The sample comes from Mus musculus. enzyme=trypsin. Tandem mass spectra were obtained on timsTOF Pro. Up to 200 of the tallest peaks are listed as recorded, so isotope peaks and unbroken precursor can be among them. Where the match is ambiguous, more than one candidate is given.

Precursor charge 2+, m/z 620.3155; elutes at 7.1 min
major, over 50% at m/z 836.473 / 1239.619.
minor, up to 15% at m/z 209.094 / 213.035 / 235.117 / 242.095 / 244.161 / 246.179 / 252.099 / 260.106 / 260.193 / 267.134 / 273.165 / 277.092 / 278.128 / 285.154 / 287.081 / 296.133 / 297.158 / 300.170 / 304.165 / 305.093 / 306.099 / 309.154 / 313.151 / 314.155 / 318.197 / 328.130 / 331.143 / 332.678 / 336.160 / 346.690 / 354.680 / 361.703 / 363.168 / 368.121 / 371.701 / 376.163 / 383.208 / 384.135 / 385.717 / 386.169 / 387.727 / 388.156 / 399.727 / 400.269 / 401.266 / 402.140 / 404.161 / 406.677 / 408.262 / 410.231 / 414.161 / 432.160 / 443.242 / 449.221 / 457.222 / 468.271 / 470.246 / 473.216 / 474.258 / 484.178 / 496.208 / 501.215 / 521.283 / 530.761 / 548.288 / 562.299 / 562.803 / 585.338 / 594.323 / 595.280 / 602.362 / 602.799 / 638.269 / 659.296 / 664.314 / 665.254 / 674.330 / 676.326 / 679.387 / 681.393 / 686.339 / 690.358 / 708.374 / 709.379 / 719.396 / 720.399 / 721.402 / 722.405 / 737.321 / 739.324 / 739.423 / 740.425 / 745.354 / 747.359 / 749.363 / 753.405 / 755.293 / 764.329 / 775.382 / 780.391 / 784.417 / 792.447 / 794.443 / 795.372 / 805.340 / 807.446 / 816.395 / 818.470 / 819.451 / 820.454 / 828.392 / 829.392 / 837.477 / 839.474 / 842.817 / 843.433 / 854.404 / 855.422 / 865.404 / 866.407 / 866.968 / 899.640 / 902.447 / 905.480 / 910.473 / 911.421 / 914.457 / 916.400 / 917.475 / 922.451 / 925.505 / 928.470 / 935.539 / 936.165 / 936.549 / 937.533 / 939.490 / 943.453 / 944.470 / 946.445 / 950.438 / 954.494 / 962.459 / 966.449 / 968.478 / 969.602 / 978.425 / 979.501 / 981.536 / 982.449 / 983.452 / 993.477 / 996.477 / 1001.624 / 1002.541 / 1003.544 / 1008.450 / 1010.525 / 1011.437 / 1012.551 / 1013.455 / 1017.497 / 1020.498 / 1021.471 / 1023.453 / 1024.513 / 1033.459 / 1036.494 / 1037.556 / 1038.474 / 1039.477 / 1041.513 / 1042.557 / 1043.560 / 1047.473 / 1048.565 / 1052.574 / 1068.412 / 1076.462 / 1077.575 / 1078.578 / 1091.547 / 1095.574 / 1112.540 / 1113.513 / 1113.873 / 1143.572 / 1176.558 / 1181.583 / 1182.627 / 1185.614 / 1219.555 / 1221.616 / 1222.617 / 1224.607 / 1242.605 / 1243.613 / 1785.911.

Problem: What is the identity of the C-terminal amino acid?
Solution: K, lysine.

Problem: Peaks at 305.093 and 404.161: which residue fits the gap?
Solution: Measured gap 99.068 versus residue mass 99.068: a match to valine (V).

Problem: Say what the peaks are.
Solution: 260.106 internal C(+57.02)V, 277.092 a3, 287.081 b3-H2O, 305.093 b3, 306.099 b3 isotope, 361.703 y6-NH3 2+, 376.163 a4, 400.269 y3, 404.161 b4, 410.231 y7-NH3 2+, 468.271 y8 2+, 473.216 a5, 501.215 b5, 548.288 y9 2+, 585.338 y5-NH3, 602.362 y5, 638.269 b6, 722.405 y6-NH3, 739.324 b7, 739.423 y6, 740.425 y6 isotope, 818.470 y7-H2O, 819.451 y7-NH3, 820.454 y7-NH3 isotope, 836.473 y7, 837.477 y7 isotope, 935.539 y8, 936.549 y8 isotope, 968.478 a9, 996.477 b9, 1077.575 y9-H2O, 1078.578 y9-H2O isotope, 1095.574 y9, 1182.627 y10

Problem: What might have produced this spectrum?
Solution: GSC(+57.02)VPHTTRPK
Estimated confidence: confident, 99%
Other candidates: none close

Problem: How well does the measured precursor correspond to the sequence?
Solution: By calculation the m/z is 620.3168, which means an error of -2.0 ppm.

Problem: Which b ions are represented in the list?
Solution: b3, b4, b5, b6, b7 and b9.